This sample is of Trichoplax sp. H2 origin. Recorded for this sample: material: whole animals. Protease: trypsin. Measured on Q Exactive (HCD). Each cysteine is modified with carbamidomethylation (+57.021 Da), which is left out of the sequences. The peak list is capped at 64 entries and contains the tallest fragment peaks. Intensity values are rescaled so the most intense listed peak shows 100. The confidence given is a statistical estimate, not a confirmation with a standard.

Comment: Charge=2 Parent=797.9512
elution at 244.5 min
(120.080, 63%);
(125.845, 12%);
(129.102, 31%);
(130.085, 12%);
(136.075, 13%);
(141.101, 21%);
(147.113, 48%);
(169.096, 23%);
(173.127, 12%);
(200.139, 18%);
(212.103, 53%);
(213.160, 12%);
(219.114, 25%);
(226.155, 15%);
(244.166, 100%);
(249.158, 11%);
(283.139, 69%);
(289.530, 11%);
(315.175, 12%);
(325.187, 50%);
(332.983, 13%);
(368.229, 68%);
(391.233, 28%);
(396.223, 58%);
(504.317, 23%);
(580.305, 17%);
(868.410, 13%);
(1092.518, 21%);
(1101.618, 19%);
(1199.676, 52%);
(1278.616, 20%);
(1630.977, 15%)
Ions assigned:
- y1 +K, 147.113
- y2 +P, 244.166
- y3 +F, 391.233
- y4 +I, 504.317
- y11, 1199.676
- b2 +AP, 169.096
- b3 +N, 283.139
- b4 +I, 396.223
- y1-H2O, 129.102
- y1-NH3, 130.085
- y2-H2O, 226.155
- a2, 141.101
- a4, 368.229
- int PN, 212.103
- int IV, 213.160
- int PNI, 325.187
- imm F, 120.080
Rank 1: APNIVNSNPAIIFPK
Confidence: 0.99
PTMs: none; Calculated monoisotopic mass: 1593.8879 Da; Explained intensity: 76%; Backbone bonds with an ion: 7 of 14; Precursor neutral mass: 1593.888 Da; Order taken from the database: A1-P2, V5-I11